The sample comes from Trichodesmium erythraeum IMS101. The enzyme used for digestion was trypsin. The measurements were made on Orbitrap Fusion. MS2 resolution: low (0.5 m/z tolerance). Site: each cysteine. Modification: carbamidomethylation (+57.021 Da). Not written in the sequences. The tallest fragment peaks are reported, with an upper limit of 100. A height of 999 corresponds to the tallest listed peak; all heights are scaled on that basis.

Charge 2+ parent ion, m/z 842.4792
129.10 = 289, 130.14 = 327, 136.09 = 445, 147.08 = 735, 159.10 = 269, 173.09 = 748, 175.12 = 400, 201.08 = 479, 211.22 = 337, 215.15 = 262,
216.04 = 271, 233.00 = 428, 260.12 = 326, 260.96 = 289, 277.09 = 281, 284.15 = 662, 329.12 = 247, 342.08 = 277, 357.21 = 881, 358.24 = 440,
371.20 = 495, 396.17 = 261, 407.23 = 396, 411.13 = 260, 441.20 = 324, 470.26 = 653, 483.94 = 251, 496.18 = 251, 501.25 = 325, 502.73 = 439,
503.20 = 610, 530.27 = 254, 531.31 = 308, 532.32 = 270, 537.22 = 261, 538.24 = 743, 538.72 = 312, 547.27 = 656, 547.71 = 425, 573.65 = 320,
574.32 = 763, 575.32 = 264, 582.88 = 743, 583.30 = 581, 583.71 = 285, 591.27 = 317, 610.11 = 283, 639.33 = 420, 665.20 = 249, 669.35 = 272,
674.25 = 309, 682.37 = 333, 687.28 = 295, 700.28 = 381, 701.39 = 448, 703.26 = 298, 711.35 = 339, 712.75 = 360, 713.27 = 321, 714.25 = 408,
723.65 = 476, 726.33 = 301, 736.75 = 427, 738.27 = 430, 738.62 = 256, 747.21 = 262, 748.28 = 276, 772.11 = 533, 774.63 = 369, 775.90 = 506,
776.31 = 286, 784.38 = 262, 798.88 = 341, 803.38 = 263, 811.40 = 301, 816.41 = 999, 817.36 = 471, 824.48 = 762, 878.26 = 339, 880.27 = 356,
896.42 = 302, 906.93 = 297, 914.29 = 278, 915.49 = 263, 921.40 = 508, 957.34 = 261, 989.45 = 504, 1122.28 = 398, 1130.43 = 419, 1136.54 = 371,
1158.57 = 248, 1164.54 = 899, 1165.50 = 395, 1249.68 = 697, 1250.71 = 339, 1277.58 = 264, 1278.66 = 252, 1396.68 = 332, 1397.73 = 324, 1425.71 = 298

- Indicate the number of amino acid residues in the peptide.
  Peptide length = 17 residues.

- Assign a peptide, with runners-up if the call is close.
  * NTGPRPGGAITAALFLK - very high

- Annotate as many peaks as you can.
  129.10 y1-H2O, 147.08 y1, 216.04 b2, 260.12 y2, 342.08 a4, 407.23 y3, 531.31 y11²⁺, 591.27 y5, 921.40 b10, 1158.57 y12, 1164.54 b13, 1165.50 b13+i, 1277.58 b14, 1278.66 b14+i

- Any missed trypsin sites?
  Zero.

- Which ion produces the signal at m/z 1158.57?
  The ion observed at m/z 1158.57 is y12. It represents the last 12 residues (PGGAITAALFLK), charge 1+.

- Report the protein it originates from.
  Probable cytosol aminopeptidase (pepA, Q11A96), residues 436 to 452.

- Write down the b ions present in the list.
  b2, b10, b13 and b14.